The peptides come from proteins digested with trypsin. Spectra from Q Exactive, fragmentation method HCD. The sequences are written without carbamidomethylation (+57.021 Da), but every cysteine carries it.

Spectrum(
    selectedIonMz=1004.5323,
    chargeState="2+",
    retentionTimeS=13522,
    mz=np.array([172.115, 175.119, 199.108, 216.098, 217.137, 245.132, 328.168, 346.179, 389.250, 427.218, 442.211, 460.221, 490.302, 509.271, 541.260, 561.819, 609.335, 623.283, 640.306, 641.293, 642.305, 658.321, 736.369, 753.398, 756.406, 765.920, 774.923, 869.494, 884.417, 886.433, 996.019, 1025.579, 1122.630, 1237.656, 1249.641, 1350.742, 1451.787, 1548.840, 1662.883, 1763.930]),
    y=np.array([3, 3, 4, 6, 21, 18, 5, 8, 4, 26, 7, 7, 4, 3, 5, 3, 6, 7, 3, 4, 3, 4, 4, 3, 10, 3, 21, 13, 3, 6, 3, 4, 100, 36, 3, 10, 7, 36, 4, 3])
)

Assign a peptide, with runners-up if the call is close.
MITNPTLDPGVIFGYLTR (prob. 99%)

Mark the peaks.
175.119 = y1, 199.108 = internal-PT, 216.098 = internal-TN, 217.137 = a2, 245.132 = b2, 328.168 = b3-H2O, 346.179 = b3, 389.250 = y3, 427.218 = internal-PTLD, 442.211 = b4-H2O, 460.221 = b4, 561.819 = y10++, 609.335 = y5, 640.306 = b6-H2O, 641.293 = b6-NH3, 658.321 = b6, 753.398 = b7-H2O, 756.406 = y6, 765.920 = y14-H2O++, 774.923 = y14++, 869.494 = y7, 886.433 = b8, 996.019 = prec-NH3++, 1025.579 = y9, 1122.630 = y10, 1237.656 = y11, 1350.742 = y12, 1451.787 = y13, 1548.840 = y14, 1662.883 = y15, 1763.930 = y16

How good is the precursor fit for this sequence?
By calculation the m/z is 1004.5322, which means an error of +0.1 ppm.